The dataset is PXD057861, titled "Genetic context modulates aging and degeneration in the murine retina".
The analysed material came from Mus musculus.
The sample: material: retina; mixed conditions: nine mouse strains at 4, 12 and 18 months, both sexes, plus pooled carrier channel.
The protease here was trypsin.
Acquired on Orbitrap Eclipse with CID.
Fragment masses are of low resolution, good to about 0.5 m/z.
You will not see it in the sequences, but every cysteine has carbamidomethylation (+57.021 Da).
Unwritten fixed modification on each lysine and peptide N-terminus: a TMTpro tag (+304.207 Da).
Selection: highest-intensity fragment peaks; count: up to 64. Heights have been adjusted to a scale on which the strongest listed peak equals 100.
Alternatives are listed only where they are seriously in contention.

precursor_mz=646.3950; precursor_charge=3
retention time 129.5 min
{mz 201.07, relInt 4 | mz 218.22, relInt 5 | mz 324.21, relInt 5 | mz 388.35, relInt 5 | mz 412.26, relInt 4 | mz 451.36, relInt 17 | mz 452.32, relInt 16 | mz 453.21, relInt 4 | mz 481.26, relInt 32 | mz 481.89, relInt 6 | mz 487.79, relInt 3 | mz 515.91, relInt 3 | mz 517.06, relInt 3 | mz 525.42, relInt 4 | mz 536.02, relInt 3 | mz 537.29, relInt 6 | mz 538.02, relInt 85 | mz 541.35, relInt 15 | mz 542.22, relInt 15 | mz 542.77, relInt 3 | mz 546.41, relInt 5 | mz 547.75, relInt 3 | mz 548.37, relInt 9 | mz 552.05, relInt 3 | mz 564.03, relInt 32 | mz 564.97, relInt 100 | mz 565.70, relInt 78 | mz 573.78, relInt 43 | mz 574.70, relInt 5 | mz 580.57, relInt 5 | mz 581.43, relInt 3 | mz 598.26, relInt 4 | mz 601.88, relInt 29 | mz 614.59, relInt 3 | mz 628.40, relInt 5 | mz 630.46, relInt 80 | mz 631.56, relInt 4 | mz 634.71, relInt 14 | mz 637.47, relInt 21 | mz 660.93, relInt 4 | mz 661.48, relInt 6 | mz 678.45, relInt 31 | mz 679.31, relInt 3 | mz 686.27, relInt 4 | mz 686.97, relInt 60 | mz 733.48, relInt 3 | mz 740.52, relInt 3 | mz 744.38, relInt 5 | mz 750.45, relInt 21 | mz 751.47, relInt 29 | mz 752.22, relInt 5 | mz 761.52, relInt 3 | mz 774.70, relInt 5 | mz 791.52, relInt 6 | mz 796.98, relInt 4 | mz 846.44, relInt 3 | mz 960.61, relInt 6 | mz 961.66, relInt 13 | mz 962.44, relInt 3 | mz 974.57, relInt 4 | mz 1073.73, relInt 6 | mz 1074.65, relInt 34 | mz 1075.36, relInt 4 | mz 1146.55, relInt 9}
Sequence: WELIQTALLNK, 0.99
Formula: C78[13C]14H151N17[15N]4O23 | Neutral mass: 1936.163 Da
Identified fragments: 451.36 y1+, 487.79 b5++, 546.41 y7++, 548.37 y2-NH3+, 564.97 b7-H2O++, 573.78 b7++, 630.46 b8++, 661.48 y3-NH3+, 678.45 y3+, 679.31 y3+ 13C, 686.97 b9++, 733.48 b3+, 791.52 y4+, 846.44 b4+, 974.57 b5+, 1146.55 b7+